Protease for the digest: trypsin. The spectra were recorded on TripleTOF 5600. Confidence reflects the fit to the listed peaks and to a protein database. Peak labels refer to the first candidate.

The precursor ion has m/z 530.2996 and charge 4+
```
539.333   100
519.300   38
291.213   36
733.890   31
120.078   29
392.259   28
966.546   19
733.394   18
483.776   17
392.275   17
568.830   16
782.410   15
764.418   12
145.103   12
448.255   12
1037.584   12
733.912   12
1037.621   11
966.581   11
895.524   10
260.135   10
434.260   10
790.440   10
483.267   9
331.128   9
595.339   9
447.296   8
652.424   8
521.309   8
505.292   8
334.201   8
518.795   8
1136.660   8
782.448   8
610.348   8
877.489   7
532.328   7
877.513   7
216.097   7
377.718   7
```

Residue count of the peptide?
Number of residues: 15.

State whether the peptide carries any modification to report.
Yes. Mods: an iTRAQ 4-plex tag on the N-terminus, an iTRAQ 4-plex tag on K2 and an iTRAQ 4-plex tag on K15.

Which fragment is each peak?
  291.213 y1 +K[+144.1021]
  392.259 y2 +T
  539.333 y3 +F
  652.424 y4 +I
  260.135 b1 +[+144.1021]-D
  532.328 b2 +K[+144.1021]
  895.524 b5 +YSL
  448.255 b5++
  966.546 b6 +A
  483.776 b6++
  1037.584 b7 +A
  519.300 b7++
  1136.660 b8 +V
  568.830 b8++
  733.890 b11++ +TND
  790.440 b12++ +I
  764.418 b4-H2O
  877.513 b5-H2O
  610.348 b9-H2O++
  216.097 int(TN)

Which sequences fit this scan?
[+144.1021]-DK[+144.1021]YSLAAVTNDIFTK[+144.1021] (0.99)